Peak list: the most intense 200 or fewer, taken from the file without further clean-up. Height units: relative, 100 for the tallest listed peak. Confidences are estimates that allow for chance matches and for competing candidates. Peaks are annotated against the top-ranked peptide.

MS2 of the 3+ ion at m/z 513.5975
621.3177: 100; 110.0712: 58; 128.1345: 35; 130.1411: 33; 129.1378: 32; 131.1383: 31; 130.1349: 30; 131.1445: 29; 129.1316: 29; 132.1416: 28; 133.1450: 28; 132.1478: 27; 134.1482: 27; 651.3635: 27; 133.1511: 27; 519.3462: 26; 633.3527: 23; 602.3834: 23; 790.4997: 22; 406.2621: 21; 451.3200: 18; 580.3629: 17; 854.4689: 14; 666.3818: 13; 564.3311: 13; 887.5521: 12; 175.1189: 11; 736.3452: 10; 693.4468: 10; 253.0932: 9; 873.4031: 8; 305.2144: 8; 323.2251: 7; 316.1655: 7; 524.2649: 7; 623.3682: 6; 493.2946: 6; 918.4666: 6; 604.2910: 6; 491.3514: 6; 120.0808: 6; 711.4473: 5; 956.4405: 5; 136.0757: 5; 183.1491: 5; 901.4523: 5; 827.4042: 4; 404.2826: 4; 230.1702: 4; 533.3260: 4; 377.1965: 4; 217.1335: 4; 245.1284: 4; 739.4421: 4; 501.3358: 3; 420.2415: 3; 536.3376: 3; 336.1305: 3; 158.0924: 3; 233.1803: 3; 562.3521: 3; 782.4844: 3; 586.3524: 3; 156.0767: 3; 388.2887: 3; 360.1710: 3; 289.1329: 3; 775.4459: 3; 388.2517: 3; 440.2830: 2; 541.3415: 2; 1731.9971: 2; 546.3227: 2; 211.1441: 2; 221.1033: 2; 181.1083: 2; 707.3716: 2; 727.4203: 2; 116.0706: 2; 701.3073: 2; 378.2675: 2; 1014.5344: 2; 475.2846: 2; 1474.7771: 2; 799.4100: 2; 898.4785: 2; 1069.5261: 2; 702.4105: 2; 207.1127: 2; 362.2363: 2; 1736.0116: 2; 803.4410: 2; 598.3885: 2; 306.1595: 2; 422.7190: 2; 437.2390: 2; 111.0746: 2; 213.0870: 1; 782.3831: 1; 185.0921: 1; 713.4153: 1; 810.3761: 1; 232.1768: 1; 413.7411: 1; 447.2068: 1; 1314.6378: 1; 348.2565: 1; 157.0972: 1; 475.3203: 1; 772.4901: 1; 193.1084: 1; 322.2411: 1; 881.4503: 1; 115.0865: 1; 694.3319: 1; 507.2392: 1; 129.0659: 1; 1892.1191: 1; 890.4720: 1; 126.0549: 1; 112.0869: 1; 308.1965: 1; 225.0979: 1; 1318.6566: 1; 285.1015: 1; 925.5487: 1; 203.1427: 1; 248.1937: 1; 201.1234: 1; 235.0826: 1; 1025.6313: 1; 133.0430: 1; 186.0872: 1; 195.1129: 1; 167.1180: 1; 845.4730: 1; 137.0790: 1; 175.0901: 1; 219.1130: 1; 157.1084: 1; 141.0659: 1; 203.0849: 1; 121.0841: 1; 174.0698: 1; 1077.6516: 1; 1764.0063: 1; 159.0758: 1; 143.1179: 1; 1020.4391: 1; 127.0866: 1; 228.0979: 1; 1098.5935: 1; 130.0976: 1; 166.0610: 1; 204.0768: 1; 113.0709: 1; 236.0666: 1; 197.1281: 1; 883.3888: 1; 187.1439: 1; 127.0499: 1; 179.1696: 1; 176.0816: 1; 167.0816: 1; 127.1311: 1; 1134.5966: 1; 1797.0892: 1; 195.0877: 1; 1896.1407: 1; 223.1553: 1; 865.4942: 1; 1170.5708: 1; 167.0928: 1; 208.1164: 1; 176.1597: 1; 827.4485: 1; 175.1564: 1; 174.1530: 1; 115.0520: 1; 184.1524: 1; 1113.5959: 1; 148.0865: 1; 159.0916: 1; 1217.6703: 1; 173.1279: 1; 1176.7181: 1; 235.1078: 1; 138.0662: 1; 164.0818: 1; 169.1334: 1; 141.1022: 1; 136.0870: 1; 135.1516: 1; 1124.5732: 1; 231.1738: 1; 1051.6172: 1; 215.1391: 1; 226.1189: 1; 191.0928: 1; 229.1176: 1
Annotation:
imm(H)	110.0712
imm(H) iso1	111.0746
imm(R-NH3)	112.0869
imm(F)	120.0808
imm(F) iso1	121.0841
reporter	127.1311
reporter	128.1345
reporter	129.1316
reporter	129.1378
reporter	130.1349
reporter	130.1411
reporter	131.1383
reporter	131.1445
reporter	132.1416
reporter	132.1478
reporter	133.1450
reporter	133.1511
reporter	134.1482
reporter	135.1516
y1-H2O	157.1084
y1-NH3	158.0924
int(AM-CO)	175.0901
y1	175.1189
int(DP-CO)	185.0921
int(AM)	203.0849
int(DP)	213.0870
int(PF-CO)	217.1335
int(FA)	219.1130
int(HD-CO)	225.0979
int(PF)	245.1284
int(HD)	253.0932
int(M[Oxidation]H)	285.1015
y2-NH3	289.1329
whole tag	305.2144
y2	306.1595
int(PFA)	316.1655
y3-NH3	360.1710
y3	377.1965
a1	378.2675
b1	406.2621
int(PFAM)	447.2068
a2	491.3514
b2-H2O	501.3358
y4-NH3	507.2392
b2	519.3462
y4	524.2649
b3-CH4SO	602.3834
y5-NH3	604.2910
y5	621.3177
b3	666.3818
y6	736.3452
b4-CH4SO	739.4421
a4	775.4459
b4	803.4410
b5-CH4SO	854.4689
y7	873.4031
a5	890.4720
b5	918.4666
y8-CH4SO	956.4405
y8	1020.4391
y9-CH4SO	1069.5261
b7-CH4SO	1098.5935
Shortlist:
1. [TMTpro]-TIM[Oxidation]HDPFAMR (confidence 99%)
Calculated monoisotopic mass: 1537.7706 Da; Precursor error: +0.0 ppm; Neutral mass: 1537.771 Da; Residues whose order the peaks leave open: none

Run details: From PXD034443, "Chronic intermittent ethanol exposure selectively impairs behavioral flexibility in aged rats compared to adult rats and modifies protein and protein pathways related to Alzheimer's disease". In terms of species, the sample is from Rattus norvegicus. The sample: material: hippocampus; time: aged (70 weeks old at start); tmt mix: ethanol gavage and water gavage rats; fraction: 2. Proteolysis: trypsin. MS/MS acquired on Q Exactive HF.